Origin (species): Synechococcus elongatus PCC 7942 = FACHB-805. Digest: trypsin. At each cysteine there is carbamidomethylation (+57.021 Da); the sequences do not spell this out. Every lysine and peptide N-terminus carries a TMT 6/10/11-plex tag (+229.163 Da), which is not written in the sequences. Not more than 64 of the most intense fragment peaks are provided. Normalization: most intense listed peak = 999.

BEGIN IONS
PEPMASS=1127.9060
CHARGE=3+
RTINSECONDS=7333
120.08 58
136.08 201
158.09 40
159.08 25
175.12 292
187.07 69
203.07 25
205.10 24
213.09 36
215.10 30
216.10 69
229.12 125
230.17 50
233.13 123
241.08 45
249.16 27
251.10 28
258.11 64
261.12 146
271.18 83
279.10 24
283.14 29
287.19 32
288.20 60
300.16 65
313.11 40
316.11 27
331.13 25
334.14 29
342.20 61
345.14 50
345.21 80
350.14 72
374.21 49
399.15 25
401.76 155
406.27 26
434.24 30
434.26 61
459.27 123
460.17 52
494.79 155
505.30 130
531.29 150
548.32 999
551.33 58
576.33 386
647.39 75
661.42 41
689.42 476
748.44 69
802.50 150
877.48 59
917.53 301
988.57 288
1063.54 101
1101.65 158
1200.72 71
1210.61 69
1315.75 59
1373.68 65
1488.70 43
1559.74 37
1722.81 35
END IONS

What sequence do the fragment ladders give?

Given a precursor m/z of 1127.9060 and a charge of 3+, the neutral mass equals 3380.696 Da.

Take water plus a proton (19.018) as the start and read the y series from the C-terminus:
y1 175.12: +156.10 = R
y2 288.20: +113.08 = L/I
y4 548.32: +260.12 = a gap that could be L/I + M(+15.99), or P + Y
y5 647.39: +99.07 = V
y6 748.44: +101.05 = T
y7 877.48: +129.04 = E
y ion 1063.54: +186.06 = a gap that could be W, or A + D, or E + G
y ion 1210.61: +147.07 = F
y ion 1373.68: +163.07 = Y
y ion 1488.70: +115.02 = D
y ion 1559.74: +71.04 = A
y ion 1722.81: +163.07 = Y
Last y ion to MH+: 1658.89 = an open gap

b series, reading in from the N-terminus, initial value a proton (1.007):
b1 287.19: +286.18 = G with the terminal +229.16
b2 434.26: +147.07 = F
b3 505.30: +71.04 = A
b4 576.33: +71.03 = A
b5 689.42: +113.09 = L/I
b6 802.50: +113.08 = L/I
b7 917.53: +115.03 = D
b8 988.57: +71.04 = A
b9 1101.65: +113.08 = L/I
b10 1200.72: +99.07 = V
b11 1315.75: +115.03 = D

The complement of y 1722.81 lies 344.15 from b 1315.75: an open gap

Partial sequence: GFAALLDALVD<344.15>YADYF<186.06>ETV<260.12>LR. Each L may be isoleucine.

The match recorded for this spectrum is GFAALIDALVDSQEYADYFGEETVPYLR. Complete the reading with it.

SQE accounts for the 344.15 gap (calc. 344.133).
GE accounts for the 186.06 gap (calc. 186.064).
PY accounts for the 260.12 gap (calc. 260.116).
Whole peptide: calculated 3380.666 Da, measured 3380.696.

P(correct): 0.90
What each peak is:
120.08 immonium F
136.08 immonium Y
158.09 y1-17
159.08 DA-28 internal
175.12 y1
187.07 DA internal
203.07 DS internal
205.10 FG internal
215.10 VD internal
216.10 SQ internal
229.12 ID internal
230.17 whole tag
233.13 PY-28 internal
251.10 DY-28 internal
258.11 QE internal
261.12 PY internal
271.18 y2-17
279.10 DY internal
287.19 b1
288.20 y2
300.16 IDA internal
313.11 DSQ-18 internal
316.11 GEE internal
331.13 DSQ internal
334.14 FGE internal
342.20 LID internal
345.14 SQE internal
350.14 YAD internal
374.21 PYL internal
406.27 a2
434.24 y3-17
434.26 b2
460.17 DSQE internal
505.30 b3
531.29 y4-17
548.32 y4
576.33 b4
647.39 y5
661.42 a5
689.42 b5
748.44 y6
802.50 b6
877.48 y7
917.53 b7
988.57 b8
1063.54 y9
1101.65 b9
1200.72 b10
1210.61 y10
1315.75 b11
1373.68 y11
1488.70 y12
1559.74 y13
1722.81 y14